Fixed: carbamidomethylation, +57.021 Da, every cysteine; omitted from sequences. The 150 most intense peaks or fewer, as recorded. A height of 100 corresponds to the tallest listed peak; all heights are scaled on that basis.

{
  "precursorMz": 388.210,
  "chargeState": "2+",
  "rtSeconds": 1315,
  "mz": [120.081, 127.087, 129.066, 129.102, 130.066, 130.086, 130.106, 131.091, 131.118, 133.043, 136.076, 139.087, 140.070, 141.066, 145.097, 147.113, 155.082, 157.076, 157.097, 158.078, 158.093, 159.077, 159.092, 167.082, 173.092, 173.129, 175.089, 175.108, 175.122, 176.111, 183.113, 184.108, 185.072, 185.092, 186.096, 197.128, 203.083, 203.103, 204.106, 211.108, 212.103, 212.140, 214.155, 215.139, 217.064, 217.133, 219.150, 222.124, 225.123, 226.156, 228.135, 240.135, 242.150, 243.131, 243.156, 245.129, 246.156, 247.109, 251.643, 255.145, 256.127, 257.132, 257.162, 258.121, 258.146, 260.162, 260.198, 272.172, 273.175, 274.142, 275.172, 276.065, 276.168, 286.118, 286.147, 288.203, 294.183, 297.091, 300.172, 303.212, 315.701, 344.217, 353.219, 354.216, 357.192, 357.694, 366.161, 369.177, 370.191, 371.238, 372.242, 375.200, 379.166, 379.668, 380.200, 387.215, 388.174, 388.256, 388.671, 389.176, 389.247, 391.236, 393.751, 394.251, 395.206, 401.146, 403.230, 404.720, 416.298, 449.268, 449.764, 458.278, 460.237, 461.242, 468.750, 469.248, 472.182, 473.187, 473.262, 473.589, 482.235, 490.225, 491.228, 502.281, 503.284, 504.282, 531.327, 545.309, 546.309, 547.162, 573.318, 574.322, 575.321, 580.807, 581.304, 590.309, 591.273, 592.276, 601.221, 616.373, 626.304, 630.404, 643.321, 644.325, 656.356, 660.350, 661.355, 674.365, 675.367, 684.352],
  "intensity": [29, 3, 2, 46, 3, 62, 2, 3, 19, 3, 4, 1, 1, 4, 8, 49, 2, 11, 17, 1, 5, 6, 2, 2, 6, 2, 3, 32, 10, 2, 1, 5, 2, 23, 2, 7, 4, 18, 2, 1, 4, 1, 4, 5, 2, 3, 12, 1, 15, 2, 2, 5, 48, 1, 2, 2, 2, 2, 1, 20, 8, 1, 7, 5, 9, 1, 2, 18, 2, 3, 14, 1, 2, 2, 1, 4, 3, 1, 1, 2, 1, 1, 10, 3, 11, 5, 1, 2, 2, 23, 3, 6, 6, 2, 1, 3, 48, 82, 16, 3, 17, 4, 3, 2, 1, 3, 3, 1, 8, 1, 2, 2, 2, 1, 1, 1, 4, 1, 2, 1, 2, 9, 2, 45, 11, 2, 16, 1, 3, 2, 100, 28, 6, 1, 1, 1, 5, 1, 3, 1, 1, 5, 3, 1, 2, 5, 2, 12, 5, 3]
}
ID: TTAMVPR
Assignment confidence: 99%
Formula: C32H58N10O10S
Theoretical neutral mass: 774.4058 Da
Explained intensity: 31%
Backbone bonds with an ion: 5 of 6
Source protein: Angiotensinogen (agt, A0A8C4E112)
Position in protein: 283-289
Measured neutral mass: 774.405 Da
Residues the ladder does not order: P6-R7
Fragment matches:
158.093,y1-NH3
175.108,a2
176.111,a2 M+1
185.092,b2-H2O
186.096,b2-H2O M+1
203.103,b2
204.106,b2 M+1
243.131,y4-NH3(2+)
251.643,y4(2+)
255.145,y2-NH3
256.127,b3-H2O
257.132,b3-H2O M+1
272.172,y2
273.175,y2 M+1
274.142,b3
354.216,y3-NH3
371.238,y3
372.242,y3 M+1
502.281,y4
503.284,y4 M+1
573.318,y5
574.322,y5 M+1
575.321,y5 M+2
656.356,y6-H2O
674.365,y6
675.367,y6 M+1

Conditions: Taxon: Dicentrarchus labrax. enzyme=trypsin. What were the spectra measured on? Orbitrap Exploris 480.